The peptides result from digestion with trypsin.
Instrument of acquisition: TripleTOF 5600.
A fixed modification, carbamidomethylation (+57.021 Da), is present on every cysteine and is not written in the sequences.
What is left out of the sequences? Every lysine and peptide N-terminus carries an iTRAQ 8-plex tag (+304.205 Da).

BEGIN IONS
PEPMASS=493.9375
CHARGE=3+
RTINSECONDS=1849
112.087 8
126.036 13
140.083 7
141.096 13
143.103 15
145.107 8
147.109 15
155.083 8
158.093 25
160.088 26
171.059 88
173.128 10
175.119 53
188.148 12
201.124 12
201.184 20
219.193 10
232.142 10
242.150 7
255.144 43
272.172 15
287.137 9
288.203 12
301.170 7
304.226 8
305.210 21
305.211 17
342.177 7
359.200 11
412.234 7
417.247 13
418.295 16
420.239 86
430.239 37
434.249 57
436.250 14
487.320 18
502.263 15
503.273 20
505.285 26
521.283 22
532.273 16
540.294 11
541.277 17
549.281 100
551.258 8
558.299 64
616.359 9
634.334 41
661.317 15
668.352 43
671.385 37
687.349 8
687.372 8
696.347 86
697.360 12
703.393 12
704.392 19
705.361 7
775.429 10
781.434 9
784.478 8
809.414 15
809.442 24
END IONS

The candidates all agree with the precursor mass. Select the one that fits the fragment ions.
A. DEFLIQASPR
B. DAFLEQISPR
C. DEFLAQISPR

A fits best.

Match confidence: 99%
Annotation: {"112.09": "immonium R-NH3", "158.09": "y_1-NH3", "175.12": "y_1", "242.15": "IQ internal", "255.14": "y_2-NH3", "272.17": "y_2", "287.14": "QAS internal", "305.21": "whole tag", "342.18": "y_3-NH3", "359.20": "y_3", "412.23": "y_4-H2O", "420.24": "b_1", "430.24": "y_4", "521.28": "a_2", "540.29": "y_5-H2O", "541.28": "y_5-NH3", "549.28": "b_2", "558.30": "y_5", "668.35": "a_3", "671.39": "y_6", "696.35": "b_3", "781.43": "a_4", "784.48": "y_7", "809.44": "b_4"}